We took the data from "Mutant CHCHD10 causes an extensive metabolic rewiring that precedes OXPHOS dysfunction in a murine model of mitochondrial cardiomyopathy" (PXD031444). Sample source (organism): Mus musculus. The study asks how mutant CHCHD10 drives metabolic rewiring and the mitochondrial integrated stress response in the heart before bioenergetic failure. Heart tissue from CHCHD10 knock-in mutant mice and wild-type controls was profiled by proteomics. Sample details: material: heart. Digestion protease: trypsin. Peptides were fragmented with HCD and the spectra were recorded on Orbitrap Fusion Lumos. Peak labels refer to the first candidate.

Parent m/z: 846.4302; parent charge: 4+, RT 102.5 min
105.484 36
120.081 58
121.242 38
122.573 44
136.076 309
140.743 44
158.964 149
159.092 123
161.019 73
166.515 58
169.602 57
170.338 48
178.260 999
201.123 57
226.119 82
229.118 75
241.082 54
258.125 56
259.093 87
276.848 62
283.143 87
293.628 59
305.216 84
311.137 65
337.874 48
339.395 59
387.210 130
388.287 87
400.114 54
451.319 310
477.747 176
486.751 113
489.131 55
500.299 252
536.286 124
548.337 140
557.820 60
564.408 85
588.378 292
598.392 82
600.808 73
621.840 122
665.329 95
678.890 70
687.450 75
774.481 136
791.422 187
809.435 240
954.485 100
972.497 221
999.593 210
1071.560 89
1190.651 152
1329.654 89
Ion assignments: 451.319 (y1+), 588.378 (y2+), 687.450 (y3+), 774.481 (y4+), 999.593 (y6+), 500.299 (y6++), 621.840 (y8++), 548.337 (b3+), 809.435 (b6+), 972.497 (b7+), 1071.560 (b8+), 1329.654 (b10+), 791.422 (b6-H2O+), 954.485 (b7-H2O+), 201.123 (internal VE-CO), 226.119 (internal PQ), 229.118 (internal VE), 241.082 (internal EE-H2O), 258.125 (internal AW), 259.093 (internal EE), 283.143 (internal YF-CO), 311.137 (internal YF), 120.081 (immonium F), 136.076 (immonium Y), 159.092 (immonium W), 305.216 (whole tag)
Best match: (tmtpro)-SGVSSSYVEEMYFAWLENPQSVHK(tmtpro) (probable)
Elemental formula: C141[13C]14H230N32[15N]4O46S | Monoisotopic mass: 3381.6837 Da | Matched intensity: 53% | Cleavages seen: 11 of 23 | Source protein: 2-oxoglutarate dehydrogenase-like, mitochondrial (Ogdhl, E9Q7L0) | Position in protein: 45-68